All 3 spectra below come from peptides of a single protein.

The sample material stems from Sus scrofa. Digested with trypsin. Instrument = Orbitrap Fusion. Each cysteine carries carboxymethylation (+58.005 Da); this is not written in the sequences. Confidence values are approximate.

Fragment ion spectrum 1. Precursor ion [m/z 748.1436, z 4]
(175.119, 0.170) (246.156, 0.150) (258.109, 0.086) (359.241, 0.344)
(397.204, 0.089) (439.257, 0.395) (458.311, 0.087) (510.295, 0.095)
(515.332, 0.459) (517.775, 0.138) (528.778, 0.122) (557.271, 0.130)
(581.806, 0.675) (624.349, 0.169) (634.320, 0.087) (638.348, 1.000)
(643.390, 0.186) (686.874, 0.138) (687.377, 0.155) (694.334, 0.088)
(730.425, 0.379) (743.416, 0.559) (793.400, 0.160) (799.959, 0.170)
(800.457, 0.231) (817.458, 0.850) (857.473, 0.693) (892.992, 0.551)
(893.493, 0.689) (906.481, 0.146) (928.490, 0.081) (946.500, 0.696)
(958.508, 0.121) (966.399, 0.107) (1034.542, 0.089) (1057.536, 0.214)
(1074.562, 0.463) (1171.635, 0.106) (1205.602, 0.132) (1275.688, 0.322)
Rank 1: DRDAVHVLQQLPLLDAMQESSQGVLAR - near certain
Ions assigned:
m/z 175.119: y1
m/z 246.156: y2
m/z 359.241: y3
m/z 458.311: y4
m/z 515.332: y5
m/z 643.390: y6
m/z 730.425: y7
m/z 817.458: y8
m/z 946.500: y9
m/z 1074.562: y10
m/z 1205.602: y11
m/z 557.271: b5
m/z 694.334: b6
m/z 793.400: b7
m/z 397.204: b7(2+)
m/z 906.481: b8
m/z 1034.542: b9
m/z 517.775: b9(2+)
m/z 581.806: b10(2+)
m/z 1275.688: b11
m/z 638.348: b11(2+)
m/z 686.874: b12(2+)
m/z 743.416: b13(2+)
m/z 799.959: b14(2+)
m/z 857.473: b15(2+)
m/z 892.992: b16(2+)
m/z 958.508: b17(2+)
m/z 928.490: y9-H2O
m/z 1057.536: y10-NH3
m/z 528.778: y10-H2O(2+)
m/z 258.109: internal QE
m/z 439.257: internal PLLD
m/z 510.295: internal PLLDA
m/z 687.377: b12(2+) 13C
m/z 800.457: b14(2+) 13C
m/z 893.493: b16(2+) 13C

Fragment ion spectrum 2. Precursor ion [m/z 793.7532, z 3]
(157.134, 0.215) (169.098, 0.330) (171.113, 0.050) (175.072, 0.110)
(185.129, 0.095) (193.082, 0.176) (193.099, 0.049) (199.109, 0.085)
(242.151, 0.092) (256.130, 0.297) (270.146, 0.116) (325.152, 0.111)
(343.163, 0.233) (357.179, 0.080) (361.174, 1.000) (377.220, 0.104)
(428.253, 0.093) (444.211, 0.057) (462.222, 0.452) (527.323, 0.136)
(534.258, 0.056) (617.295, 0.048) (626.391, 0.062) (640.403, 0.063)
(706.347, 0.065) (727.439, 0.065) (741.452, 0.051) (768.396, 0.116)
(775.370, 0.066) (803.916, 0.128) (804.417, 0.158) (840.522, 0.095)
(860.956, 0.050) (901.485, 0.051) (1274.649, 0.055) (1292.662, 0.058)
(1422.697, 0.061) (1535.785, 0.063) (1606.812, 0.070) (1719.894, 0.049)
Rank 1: ALGYETASWSLIKDALVVTPASS - near certain
Ions assigned:
m/z 193.082: y2
m/z 361.174: y4
m/z 462.222: y5
m/z 185.129: b2
m/z 242.151: b3
m/z 534.258: b5
m/z 706.347: b7
m/z 1292.662: b12
m/z 1535.785: b14
m/z 768.396: b14(2+)
m/z 1606.812: b15
m/z 803.916: b15(2+)
m/z 1719.894: b16
m/z 175.072: y2-H2O
m/z 343.163: y4-H2O
m/z 444.211: y5-H2O
m/z 617.295: b6-H2O
m/z 775.370: b8-H2O
m/z 1274.649: b12-H2O
m/z 901.485: b17-NH3(2+)
m/z 157.134: a2
m/z 169.098: internal PA
m/z 171.113: internal LG
m/z 199.109: internal TP
m/z 256.130: internal PAS
m/z 270.146: internal TPA
m/z 357.179: internal TPAS
m/z 428.253: internal IKDA
m/z 804.417: b15(2+) 13C

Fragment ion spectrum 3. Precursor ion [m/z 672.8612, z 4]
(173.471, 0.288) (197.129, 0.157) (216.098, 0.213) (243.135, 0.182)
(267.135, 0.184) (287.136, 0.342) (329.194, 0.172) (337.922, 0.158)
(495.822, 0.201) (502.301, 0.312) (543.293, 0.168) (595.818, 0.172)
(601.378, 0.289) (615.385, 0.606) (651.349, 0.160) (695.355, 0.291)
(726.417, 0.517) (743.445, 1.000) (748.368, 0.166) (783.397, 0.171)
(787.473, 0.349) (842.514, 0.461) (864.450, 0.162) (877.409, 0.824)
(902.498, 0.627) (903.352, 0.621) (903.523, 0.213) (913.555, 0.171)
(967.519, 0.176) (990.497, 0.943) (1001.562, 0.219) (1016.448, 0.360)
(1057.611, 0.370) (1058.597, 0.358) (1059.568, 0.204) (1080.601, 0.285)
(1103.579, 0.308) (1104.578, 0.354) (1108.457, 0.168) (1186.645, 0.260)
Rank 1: SDRLEFELLSQAIEGSAVQLNLGAK - near certain
Ions assigned:
m/z 502.301: y5
m/z 615.385: y6
m/z 743.445: y7
m/z 842.514: y8
m/z 913.555: y9
m/z 1057.611: y11
m/z 1186.645: y12
m/z 748.368: b6
m/z 877.409: b7
m/z 990.497: b8
m/z 1103.579: b9
m/z 595.818: b10(2+)
m/z 695.355: b12(2+)
m/z 726.417: y7-NH3
m/z 543.293: b9-H2O(2+)
m/z 216.098: internal SQ
m/z 243.135: internal LE
m/z 287.136: internal SQA
m/z 1104.578: b9 13C

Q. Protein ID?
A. BPI fold containing family B member 1 (BPIFB1, A0A4X1T1S8).

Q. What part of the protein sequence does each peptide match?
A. DRDAVHVLQQLPLLDAMQESSQGVLAR (46-72), SDRLEFELLSQAIEGSAVQLNLGAK (222-246), ALGYETASWSLIKDALVVTPASS (448-470).

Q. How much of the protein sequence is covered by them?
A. Of 479 residues, they cover 75 (16%).